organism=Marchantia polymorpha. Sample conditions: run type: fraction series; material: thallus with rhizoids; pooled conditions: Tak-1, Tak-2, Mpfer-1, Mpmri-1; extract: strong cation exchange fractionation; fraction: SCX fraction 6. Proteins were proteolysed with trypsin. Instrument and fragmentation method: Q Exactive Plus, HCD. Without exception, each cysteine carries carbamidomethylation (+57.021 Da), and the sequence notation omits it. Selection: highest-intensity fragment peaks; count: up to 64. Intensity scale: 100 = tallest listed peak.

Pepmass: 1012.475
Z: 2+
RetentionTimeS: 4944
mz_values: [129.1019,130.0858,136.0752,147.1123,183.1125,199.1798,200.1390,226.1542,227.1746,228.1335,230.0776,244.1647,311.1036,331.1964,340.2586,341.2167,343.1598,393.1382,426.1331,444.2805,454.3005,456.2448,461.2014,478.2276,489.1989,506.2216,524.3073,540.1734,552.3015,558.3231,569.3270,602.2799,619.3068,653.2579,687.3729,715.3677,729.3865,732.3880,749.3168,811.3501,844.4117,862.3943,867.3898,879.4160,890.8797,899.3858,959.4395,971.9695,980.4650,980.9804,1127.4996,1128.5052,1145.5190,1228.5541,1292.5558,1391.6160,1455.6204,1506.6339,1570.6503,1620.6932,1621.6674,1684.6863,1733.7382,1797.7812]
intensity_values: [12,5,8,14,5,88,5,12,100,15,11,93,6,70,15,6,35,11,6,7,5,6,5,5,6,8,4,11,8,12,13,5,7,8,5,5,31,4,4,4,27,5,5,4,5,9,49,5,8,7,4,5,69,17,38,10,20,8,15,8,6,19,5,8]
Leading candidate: LILNDYM[+15.9949]WDDGNNLSPK
Conf.: 0.99
Modifications: oxidation on M7
Chemical formula: C89H134N22O30S
Explained intensity: 90%
Cleavages seen: 14 of 16
Stretches of unproven order: G11-N12
Assignments: 129.10 y1-H2O, 130.09 y1-NH3, 136.08 imm Y, 147.11 y1, 199.18 a2, 200.14 int LN-CO, 226.15 y2-H2O, 227.17 b2, 228.13 int LN, 230.08 int ND, 244.16 y2, 311.10 int YM[+15.9949], 331.20 y3, 340.26 b3, 341.22 int ILN, 343.16 int LND, 393.14 int NDY, 426.13 int DYM[+15.9949], 444.28 y4, 454.30 b4, 456.24 int ILND, 506.22 int LNDY, 540.17 int NDYM[+15.9949], 552.30 b5-NH3, 558.32 y5, 569.33 b5, 715.37 b6-NH3, 729.39 y7, 732.39 b6, 844.41 y8, 862.39 b7-NH3, 867.39 y15-CH4SO^2, 890.88 y15-NH3^2, 899.39 y15^2, 959.44 y9, 1127.50 y10-H2O, 1128.51 y10-H2O+i, 1145.52 y10, 1228.55 y11-CH4SO, 1292.56 y11, 1391.62 y12-CH4SO, 1455.62 y12, 1570.65 y13, 1620.69 y14-CH4SO, 1684.69 y14, 1797.78 y15